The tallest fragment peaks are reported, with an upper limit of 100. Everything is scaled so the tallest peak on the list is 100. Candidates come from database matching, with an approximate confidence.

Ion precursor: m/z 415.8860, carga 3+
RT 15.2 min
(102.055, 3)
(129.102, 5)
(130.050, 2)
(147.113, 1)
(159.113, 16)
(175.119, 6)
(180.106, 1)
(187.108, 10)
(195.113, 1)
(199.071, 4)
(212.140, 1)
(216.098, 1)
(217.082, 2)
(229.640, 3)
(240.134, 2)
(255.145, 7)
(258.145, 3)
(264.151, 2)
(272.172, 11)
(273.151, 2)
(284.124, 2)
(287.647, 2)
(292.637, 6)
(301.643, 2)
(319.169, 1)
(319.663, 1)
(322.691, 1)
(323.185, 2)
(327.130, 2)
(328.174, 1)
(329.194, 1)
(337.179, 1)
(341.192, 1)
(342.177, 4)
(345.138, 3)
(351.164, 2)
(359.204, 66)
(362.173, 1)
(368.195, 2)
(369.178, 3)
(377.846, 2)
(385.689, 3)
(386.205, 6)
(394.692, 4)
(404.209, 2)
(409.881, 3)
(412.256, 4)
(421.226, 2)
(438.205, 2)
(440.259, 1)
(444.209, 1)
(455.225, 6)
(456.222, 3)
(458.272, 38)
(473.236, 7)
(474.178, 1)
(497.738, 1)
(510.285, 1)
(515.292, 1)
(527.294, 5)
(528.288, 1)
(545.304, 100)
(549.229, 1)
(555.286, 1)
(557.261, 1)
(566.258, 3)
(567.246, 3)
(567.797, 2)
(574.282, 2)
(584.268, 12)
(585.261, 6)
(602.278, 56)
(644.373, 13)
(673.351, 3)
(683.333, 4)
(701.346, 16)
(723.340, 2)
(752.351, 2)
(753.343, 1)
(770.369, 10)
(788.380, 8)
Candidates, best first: {"KEQSEVSVSPR": "99%"}
Modifications: none
Share of listed intensity explained: 87%
Measured neutral mass: 1244.636 Da
Annotated peaks: 102.055 -> immonium E | 159.113 -> internal VS-CO | 175.119 -> y1 | 180.106 -> y3++ | 187.108 -> internal VS | 199.071 -> internal SE-H2O | 216.098 -> internal QS | 217.082 -> internal SE | 229.640 -> y4++ | 240.134 -> b2-H2O | 255.145 -> y2-NH3 | 258.145 -> b2 | 264.151 -> y5-H2O++ | 272.172 -> y2 | 292.637 -> b5-H2O++ | 301.643 -> b5++ | 322.691 -> y6++ | 327.130 -> internal EQS-H2O | 341.192 -> y3-H2O | 342.177 -> y3-NH3 | 345.138 -> internal EQS | 359.204 -> y3 | 368.195 -> b3-H2O | 369.178 -> b3-NH3 | 385.689 -> b7-H2O++ | 386.205 -> b3 | 394.692 -> b7++ | 409.881 -> prec-H2O+++ | 440.259 -> y4-H2O | 444.209 -> internal QSEV | 455.225 -> b4-H2O | 458.272 -> y4 | 473.236 -> b4 | 527.294 -> y5-H2O | 545.304 -> y5 | 574.282 -> a5 | 584.268 -> b5-H2O | 602.278 -> b5 | 644.373 -> y6 | 673.351 -> a6 | 683.333 -> b6-H2O | 701.346 -> b6 | 770.369 -> b7-H2O | 788.380 -> b7

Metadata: MS/MS fragmentation: HCD. Material: synthetic peptides.